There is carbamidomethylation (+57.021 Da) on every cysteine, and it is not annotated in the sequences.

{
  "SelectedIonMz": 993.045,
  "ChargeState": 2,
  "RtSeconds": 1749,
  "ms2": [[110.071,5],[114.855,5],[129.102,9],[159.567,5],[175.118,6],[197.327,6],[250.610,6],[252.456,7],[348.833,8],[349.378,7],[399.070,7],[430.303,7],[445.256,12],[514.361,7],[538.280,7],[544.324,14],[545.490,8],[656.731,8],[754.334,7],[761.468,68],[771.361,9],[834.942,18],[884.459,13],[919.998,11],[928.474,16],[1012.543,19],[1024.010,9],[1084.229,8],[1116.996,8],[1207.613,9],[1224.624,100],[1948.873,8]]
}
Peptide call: DRIEQEIKPDPPHLVAK 0.90
Modifications: none
Elemental formula: C88H145N25O27
Monoisotopic mass: 1984.0742 Da
Share of listed intensity explained: 64%
Bond coverage: 6 of 16
From protein: DNA mismatch repair protein MutS (mutS, A0AAD1BGT8)
Protein's organism: Prevotella intermedia
Annotated peaks: 1224.62 -> b10, 761.47 -> y7, 1012.54 -> b8, 834.94 -> b14²⁺, 544.32 -> int. PPHLV, 445.26 -> int. PPHL, 920.00 -> b16²⁺, 771.36 -> b6, 129.10 -> y1-H2O, 754.33 -> b6-NH3, 430.30 -> y4, 110.07 -> imm(H)

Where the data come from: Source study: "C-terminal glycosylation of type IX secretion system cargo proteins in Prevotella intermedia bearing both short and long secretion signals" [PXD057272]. Derived from Prevotella intermedia ATCC 25611 = DSM 20706. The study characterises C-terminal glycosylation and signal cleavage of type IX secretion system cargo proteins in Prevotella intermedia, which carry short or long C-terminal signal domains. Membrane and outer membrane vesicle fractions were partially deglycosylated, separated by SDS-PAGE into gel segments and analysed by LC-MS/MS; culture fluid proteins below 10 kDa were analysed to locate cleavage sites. Conditions of this sample: strain: ATCC 25611; medium: brain-heart infusion and tryptic soy broth with hemin, vitamin K and cysteine; time: 24 h growth. The proteins had been digested by trypsin. Recorded on Orbitrap Fusion Lumos.